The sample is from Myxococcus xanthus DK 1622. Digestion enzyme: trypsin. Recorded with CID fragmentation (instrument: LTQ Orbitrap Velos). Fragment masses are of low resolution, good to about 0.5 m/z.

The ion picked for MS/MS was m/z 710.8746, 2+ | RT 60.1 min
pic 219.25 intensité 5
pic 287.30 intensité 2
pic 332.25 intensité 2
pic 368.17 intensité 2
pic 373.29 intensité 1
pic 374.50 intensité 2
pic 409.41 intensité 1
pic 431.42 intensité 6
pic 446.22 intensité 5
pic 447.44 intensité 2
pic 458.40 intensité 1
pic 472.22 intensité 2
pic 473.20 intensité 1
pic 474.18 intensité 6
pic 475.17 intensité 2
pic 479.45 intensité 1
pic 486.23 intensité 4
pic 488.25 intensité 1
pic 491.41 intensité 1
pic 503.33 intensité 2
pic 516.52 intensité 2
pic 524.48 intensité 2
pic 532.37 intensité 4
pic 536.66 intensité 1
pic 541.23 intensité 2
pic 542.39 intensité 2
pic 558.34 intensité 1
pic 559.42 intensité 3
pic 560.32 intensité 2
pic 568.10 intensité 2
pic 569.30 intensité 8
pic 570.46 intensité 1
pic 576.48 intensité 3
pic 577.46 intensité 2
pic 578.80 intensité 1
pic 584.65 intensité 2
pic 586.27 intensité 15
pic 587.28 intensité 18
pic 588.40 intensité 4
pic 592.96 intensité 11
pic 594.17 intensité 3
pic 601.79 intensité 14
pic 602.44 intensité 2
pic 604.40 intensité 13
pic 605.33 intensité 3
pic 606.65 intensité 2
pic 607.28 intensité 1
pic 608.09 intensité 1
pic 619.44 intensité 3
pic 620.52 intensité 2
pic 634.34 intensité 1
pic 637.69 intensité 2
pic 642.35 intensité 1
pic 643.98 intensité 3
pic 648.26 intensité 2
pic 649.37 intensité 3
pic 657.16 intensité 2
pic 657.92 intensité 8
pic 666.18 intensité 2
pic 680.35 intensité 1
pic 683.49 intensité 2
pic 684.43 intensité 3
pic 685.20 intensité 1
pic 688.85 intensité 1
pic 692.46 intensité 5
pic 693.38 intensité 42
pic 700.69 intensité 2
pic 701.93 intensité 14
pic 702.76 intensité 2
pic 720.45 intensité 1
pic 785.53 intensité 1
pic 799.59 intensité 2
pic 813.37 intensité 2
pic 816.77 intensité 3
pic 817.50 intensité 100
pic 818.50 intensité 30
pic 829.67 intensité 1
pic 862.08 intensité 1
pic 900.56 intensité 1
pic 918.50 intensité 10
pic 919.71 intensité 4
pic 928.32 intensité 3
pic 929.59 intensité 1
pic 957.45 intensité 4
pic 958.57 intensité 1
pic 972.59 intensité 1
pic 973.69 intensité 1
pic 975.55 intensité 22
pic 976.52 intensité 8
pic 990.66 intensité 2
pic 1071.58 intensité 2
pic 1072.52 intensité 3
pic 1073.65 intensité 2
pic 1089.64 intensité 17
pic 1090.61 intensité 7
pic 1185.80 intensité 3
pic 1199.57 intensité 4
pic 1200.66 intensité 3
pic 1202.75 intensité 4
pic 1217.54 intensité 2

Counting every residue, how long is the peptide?
15 residues in total.

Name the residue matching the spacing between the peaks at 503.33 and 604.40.
The match is threonine (T): gap 101.07, residue mass 101.05.

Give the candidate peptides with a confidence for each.
FALNGTPTSTGGLGK
Probability: 99%

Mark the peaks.
431.42 y5; 532.37 y6; 619.44 y7; 817.50 y9; 918.50 y10; 975.55 y11; 1089.64 y12; 1202.75 y13; 601.79 y13(2+); 219.25 b2; 332.25 b3; 446.22 b4; 503.33 b5; 604.40 b6; 799.59 y9-H2O; 1072.52 y12-NH3; 592.96 y13-H2O(2+); 486.23 b5-NH3; 586.27 b6-H2O; 587.28 b6-NH3; 684.43 b7-NH3; 576.48 a6; 701.93 precursor-H2O(2+); 588.40 b6-NH3 13C; 605.33 b6 13C; 620.52 y7 13C; 818.50 y9 13C; 976.52 y11 13C; 1073.65 y12-NH3 13C; 1090.61 y12 13C

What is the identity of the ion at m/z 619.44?
The signal at m/z 619.44 is annotated y7: the last 7 residues (STGGLGK), charge 1+.

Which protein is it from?
TonB-dependent transporter Oar (oar, P38370), residues 376 to 390; it is shared, with other genes numbering 1.

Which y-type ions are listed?
y5, y6, y7, y9, y10, y11, y12 and y13.

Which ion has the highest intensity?
m/z 817.50: y9, the last 9 residues (PTSTGGLGK), charge 1+.